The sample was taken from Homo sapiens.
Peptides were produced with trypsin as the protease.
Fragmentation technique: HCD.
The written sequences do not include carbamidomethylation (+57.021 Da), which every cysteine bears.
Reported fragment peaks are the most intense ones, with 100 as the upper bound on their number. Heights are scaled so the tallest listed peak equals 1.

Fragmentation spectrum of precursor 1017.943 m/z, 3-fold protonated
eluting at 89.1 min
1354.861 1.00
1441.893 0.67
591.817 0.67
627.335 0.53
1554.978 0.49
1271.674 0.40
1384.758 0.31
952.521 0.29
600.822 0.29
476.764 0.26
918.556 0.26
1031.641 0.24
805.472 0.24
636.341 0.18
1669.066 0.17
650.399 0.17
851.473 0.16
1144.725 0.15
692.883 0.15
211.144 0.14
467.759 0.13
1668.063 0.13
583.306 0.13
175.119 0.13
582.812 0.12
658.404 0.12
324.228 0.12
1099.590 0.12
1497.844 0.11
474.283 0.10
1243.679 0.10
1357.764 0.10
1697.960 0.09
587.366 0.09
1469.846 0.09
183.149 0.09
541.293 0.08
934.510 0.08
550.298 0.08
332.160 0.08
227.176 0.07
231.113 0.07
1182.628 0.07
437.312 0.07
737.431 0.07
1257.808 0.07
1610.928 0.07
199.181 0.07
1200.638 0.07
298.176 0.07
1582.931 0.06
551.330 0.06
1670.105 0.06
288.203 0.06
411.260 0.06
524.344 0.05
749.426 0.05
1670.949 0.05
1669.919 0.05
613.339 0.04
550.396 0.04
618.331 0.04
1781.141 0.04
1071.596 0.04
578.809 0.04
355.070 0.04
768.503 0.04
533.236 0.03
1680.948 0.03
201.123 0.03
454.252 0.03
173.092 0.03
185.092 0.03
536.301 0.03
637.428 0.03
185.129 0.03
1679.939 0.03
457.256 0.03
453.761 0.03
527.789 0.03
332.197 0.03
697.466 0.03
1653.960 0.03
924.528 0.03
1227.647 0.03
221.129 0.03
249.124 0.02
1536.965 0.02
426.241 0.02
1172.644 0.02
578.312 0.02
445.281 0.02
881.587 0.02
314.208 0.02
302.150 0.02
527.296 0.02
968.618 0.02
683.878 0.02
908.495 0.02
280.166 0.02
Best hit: RPPTVVSNTFTALILSPLLLLFALWIR
Confidence in the match: 99%
Molecular formula: C148H239N35O34
Monoisotopic mass: 3050.8049 Da
Share of listed intensity explained: 89%
Backbone bonds with an ion: 22 of 26
Protein: Dolichyl-diphosphooligosaccharide--protein glycosyltransferase subunit 2 (RPN2, P04844)
Protein positions: 536-562
Observed mass: 3050.807 Da
Peak annotations: 173.092 int TA; 175.119 y(1)+; 183.149 int PL-CO; 185.092 int SP; 185.129 int AL; 199.181 int LI-CO; 201.123 int TV; 211.144 int PL; 221.129 int TF-CO; 227.176 int LI; 231.113 int TF-H2O; 249.124 int TF; 280.166 int PTV-H2O; 288.203 y(2)+; 298.176 int PTV; 314.208 int ILS; 324.228 int PLL; 332.197 int LFA; 411.260 int ILSP; 426.241 b(8)++; 437.312 int PLLL; 445.281 int LLFA; 457.256 y(3)-NH3+; 467.759 b(9)-H2O++; 474.283 y(3)+; 476.764 b(9)++; 541.293 b(10)-H2O++; 550.298 b(10)++; 550.396 int PLLLL; 551.330 b(5)+; 587.366 y(4)+; 591.817 b(11)-H2O++; 600.822 b(11)++; 627.335 b(12)-H2O++; 636.341 b(12)++; 650.399 b(6)+; 658.404 y(5)+; 683.878 b(13)-H2O++; 692.883 b(13)++; 697.466 int PLLLLF; 737.431 b(7)+; 749.426 b(14)++; 805.472 y(6)+; 851.473 b(8)+; 918.556 y(7)+; 924.528 a(9)+; 934.510 b(9)-H2O+; 952.521 b(9)+; 1031.641 y(8)+; 1071.596 a(10)+; 1099.590 b(10)+; 1144.725 y(9)+; 1172.644 a(11)+; 1182.628 b(11)-H2O+; 1200.638 b(11)+; 1243.679 a(12)+; 1257.808 y(10)+; 1271.674 b(12)+; 1354.861 y(11)+; 1384.758 b(13)+; 1441.893 y(12)+; 1469.846 a(14)+; 1497.844 b(14)+; 1536.965 y(13)-H2O+; 1554.978 y(13)+; 1582.931 a(15)+; 1610.928 b(15)+; 1668.063 y(14)+; 1669.066 y(14)+ M+1; 1679.939 b(16)-H2O+; 1680.948 b(16)-H2O+ M+1; 1697.960 b(16)+; 1781.141 y(15)+